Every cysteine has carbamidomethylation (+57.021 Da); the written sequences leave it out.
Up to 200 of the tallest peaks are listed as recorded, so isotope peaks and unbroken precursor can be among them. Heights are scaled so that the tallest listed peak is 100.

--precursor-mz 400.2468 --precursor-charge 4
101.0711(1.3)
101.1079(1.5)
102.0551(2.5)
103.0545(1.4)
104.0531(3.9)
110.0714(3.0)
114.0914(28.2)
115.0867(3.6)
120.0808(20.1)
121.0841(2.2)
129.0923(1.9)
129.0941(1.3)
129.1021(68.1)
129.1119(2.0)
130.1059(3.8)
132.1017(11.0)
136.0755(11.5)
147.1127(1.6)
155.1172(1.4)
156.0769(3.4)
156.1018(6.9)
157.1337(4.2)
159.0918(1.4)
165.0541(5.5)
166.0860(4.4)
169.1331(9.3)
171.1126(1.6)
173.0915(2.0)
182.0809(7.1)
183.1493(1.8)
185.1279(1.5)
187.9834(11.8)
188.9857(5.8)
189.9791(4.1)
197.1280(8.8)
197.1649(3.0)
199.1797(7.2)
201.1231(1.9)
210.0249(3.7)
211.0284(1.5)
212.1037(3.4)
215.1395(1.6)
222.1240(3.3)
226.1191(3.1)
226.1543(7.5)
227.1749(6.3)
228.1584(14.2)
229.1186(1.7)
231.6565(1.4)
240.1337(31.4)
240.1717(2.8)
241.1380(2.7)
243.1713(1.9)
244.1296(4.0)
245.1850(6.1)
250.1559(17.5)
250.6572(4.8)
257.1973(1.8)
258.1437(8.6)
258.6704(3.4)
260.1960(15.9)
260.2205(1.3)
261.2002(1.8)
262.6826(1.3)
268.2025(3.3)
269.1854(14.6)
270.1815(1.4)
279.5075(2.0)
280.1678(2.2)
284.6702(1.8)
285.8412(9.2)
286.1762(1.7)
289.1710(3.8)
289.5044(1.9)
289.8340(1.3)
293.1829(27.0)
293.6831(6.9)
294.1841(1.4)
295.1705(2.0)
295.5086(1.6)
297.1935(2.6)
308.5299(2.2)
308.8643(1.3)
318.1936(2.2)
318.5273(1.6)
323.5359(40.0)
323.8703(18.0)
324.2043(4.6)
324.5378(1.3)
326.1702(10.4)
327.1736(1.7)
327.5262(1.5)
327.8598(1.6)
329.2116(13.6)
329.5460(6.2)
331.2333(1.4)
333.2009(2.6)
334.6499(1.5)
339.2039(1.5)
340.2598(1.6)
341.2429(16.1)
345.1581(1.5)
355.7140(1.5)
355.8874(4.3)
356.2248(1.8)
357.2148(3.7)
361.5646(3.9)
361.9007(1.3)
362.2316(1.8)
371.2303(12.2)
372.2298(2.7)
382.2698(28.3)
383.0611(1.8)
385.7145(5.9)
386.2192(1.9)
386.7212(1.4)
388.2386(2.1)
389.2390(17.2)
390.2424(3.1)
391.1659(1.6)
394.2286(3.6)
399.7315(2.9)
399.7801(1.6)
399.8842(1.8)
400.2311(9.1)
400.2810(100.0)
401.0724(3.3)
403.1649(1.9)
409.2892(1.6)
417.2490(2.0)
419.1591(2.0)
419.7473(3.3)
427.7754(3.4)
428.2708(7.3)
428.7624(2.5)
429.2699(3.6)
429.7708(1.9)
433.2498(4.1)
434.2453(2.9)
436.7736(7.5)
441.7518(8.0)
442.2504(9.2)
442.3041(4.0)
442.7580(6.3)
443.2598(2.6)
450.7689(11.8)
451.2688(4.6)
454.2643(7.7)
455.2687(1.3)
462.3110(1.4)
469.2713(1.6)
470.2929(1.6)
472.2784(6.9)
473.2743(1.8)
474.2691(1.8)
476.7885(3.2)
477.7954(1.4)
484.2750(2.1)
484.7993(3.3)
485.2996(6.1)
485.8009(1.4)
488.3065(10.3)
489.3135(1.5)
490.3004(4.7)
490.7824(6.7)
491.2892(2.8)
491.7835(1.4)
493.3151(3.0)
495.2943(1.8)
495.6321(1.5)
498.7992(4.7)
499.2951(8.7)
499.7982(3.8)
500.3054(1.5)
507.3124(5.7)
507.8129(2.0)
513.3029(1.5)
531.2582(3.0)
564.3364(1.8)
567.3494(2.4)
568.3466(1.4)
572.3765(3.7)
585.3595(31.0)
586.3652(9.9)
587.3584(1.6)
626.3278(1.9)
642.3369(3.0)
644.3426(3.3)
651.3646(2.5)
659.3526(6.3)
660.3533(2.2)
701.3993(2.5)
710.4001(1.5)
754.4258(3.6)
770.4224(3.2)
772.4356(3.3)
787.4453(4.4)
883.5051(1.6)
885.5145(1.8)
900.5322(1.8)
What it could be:
1. KKMGVDKIIPVEKL (confidence 99%)
Modified residues: none
Precursor error: -3.5 ppm
Cleavages seen: 10 of 13
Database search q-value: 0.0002
Source protein: Microtubule-associated protein RP/EB family member 3 (MAPRE3, Q9UPY8)
Residues: 83-96
Neutral mass: 1596.958 Da
Order not shown by the fragments: G4-D6
Assigned peaks: a1 = 101.1079, imm(E) = 102.0551, imm(M) = 104.0531, y1-H2O = 114.0914, b2++ = 129.1021, y1 = 132.1017, b2-NH3 = 240.1717, y2-NH3 = 243.1713, b2 = 257.1973, y2 = 260.1960, y2 iso1 = 261.2002, y5-NH3++ = 284.6702, y5++ = 293.1829, y5++ iso1 = 293.6831, y5++ iso2 = 294.1841, internal PVE = 326.1702, internal PVE iso1 = 327.1736, internal DKI = 357.2148, y3-H2O = 371.2303, y3-H2O iso1 = 372.2298, b7-NH3++ = 385.7145, b7-NH3++ iso1 = 386.2192, b7-NH3++ iso2 = 386.7212, b3 = 388.2386, y3 = 389.2390, y3 iso1 = 390.2424, b7++ = 394.2286, internal MGVD = 403.1649, b8++ = 450.7689, b8++ iso1 = 451.2688, internal PVEK = 454.2643, internal PVEK iso1 = 455.2687, y4-H2O = 470.2929, y4 = 488.3065, y4 iso1 = 489.3135, b9-NH3++ = 498.7992, b9++ = 507.3124, b9++ iso1 = 507.8129, y5-H2O = 567.3494, y5 = 585.3595, y5 iso1 = 586.3652, b6 = 659.3526, b6 iso1 = 660.3533, b7-NH3 = 770.4224, b7 = 787.4453, b8-NH3 = 883.5051, b8 = 900.5322

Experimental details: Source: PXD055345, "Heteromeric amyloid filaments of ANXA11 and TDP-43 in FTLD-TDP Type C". The sample was prepared from Homo sapiens. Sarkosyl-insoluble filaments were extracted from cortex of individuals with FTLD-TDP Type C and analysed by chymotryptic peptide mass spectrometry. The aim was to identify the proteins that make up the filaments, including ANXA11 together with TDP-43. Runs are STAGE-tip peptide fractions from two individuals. Sample conditions: material: prefrontal cortex, sarkosyl-insoluble filament extract; clinical group: FTLD-TDP type C; extract: sarkosyl-insoluble, chymotrypsin digest; fraction: 1. The protease here was chymotrypsin. Setup: Q Exactive Plus, HCD.